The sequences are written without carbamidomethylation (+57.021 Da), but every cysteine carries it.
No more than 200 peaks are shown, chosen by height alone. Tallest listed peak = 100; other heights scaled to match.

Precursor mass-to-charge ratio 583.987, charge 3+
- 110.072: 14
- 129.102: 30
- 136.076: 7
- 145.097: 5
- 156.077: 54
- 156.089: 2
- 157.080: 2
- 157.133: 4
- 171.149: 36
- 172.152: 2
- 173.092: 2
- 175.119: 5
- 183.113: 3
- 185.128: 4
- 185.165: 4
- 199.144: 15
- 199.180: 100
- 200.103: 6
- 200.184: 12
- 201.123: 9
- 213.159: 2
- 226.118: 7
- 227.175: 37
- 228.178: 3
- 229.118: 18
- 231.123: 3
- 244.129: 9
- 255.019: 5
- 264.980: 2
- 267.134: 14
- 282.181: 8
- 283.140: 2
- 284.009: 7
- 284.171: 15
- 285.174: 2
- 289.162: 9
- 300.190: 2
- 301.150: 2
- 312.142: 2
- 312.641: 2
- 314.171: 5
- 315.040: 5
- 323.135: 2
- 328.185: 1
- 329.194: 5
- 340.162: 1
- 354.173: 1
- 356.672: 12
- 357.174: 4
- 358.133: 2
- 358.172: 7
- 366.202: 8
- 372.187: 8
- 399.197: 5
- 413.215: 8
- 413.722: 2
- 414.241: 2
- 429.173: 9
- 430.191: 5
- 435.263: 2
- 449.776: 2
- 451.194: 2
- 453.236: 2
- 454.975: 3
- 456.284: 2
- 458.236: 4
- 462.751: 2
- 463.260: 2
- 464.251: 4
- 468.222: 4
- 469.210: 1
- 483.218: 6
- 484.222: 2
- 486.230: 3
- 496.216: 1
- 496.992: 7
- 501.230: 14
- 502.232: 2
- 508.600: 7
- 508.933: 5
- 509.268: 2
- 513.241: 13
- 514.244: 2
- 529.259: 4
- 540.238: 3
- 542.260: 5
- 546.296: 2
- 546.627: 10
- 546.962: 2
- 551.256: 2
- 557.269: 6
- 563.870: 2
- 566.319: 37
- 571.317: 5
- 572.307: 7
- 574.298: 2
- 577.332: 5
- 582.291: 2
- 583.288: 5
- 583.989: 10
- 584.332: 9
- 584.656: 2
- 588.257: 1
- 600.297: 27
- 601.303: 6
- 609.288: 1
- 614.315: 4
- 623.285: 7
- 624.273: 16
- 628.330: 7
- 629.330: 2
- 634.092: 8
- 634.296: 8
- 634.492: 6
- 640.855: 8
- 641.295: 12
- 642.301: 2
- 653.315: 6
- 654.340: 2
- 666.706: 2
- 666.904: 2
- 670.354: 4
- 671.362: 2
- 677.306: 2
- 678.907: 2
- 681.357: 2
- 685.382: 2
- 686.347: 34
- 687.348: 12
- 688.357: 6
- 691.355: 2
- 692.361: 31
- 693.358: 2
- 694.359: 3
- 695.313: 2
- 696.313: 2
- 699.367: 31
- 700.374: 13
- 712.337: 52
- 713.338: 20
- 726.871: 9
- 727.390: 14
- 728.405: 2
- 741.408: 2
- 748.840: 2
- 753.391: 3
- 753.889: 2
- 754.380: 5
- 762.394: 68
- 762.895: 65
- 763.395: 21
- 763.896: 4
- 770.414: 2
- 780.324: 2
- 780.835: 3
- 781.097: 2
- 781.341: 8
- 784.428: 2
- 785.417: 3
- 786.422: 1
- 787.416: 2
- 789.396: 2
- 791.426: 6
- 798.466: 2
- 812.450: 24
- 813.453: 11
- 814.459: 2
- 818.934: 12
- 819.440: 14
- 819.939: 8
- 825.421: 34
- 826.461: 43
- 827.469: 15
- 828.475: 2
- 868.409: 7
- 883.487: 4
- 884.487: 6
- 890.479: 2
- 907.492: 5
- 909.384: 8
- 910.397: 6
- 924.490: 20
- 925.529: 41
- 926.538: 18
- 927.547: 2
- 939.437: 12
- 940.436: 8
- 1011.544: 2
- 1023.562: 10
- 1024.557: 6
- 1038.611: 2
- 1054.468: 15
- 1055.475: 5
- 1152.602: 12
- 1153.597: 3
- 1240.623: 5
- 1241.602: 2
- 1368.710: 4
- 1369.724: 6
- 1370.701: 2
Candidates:
- IIAGDKEVVIAQNDKH (prob. 99%)
Elemental formula: C76H128N22O25
Monoisotopic mass: 1748.9421 Da
Intensity explained: 58%
Bond coverage: 14 of 15
Precursor neutral mass: 1748.939 Da
Order not shown by the fragments: G4-D5
Interpreted peaks:
* 110.07 = immonium H
* 156.08 = y1
* 157.08 = y1 13C
* 157.13 = internal-IA-CO
* 171.15 = internal-VV-CO
* 172.15 = internal-VV-CO 13C
* 185.13 = internal-IA
* 185.17 = internal-VI-CO
* 199.14 = internal-VV
* 199.18 = a2
* 200.10 = y3^2+
* 200.18 = a2 13C
* 201.12 = internal-EV-CO
* 213.16 = internal-VI
* 227.18 = b2
* 228.18 = b2 13C
* 229.12 = internal-EV
* 244.13 = internal-DK
* 284.17 = y2
* 285.17 = y2 13C
* 301.15 = internal-GDK
* 312.64 = y5-NH3^2+
* 328.19 = internal-EVV
* 356.67 = y6^2+
* 357.17 = internal-IAGD
* 358.13 = internal-QND
* 358.17 = internal-NDK
* 372.19 = internal-AGDK
* 399.20 = y3
* 413.22 = y7^2+
* 429.17 = internal-AQND
* 430.19 = internal-GDKE
* 456.28 = internal-KEVV
* 462.75 = y8^2+
* 486.23 = internal-QNDK
* 496.22 = y4-NH3
* 508.60 = y14^3+
* 508.93 = y14^3+ 13C
* 509.27 = y14^3+ 13C2
* 513.24 = y4
* 514.24 = y4 13C
* 546.30 = y15^3+
* 583.99 = parent^3+
* 623.29 = y5-H2O
* 624.27 = y5-NH3
* 640.86 = y11^2+
* 641.30 = y5
* 642.30 = y5 13C
* 695.31 = y6-NH3
* 696.31 = y6-NH3 13C
* 712.34 = y6
* 713.34 = y6 13C
* 726.87 = y13^2+
* 727.39 = b7
* 753.39 = y14-H2O^2+
* 753.89 = y14-H2O^2+ 13C
* 762.39 = y14^2+
* 762.90 = y14^2+ 13C
* 763.40 = y14^2+ 13C2
* 763.90 = y14^2+ 13C3
* 798.47 = a8
* 818.93 = y15^2+
* 819.44 = y15^2+ 13C
* 819.94 = y15^2+ 13C2
* 825.42 = y7
* 826.46 = b8
* 827.47 = b8 13C
* 828.48 = b8 13C2
* 924.49 = y8
* 925.53 = b9
* 926.54 = b9 13C
* 927.55 = b9 13C2
* 1023.56 = y9
* 1024.56 = y9 13C
* 1038.61 = b10
* 1152.60 = y10
* 1153.60 = y10 13C

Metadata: Organism(s): Homo sapiens. Fragmentation technique: HCD.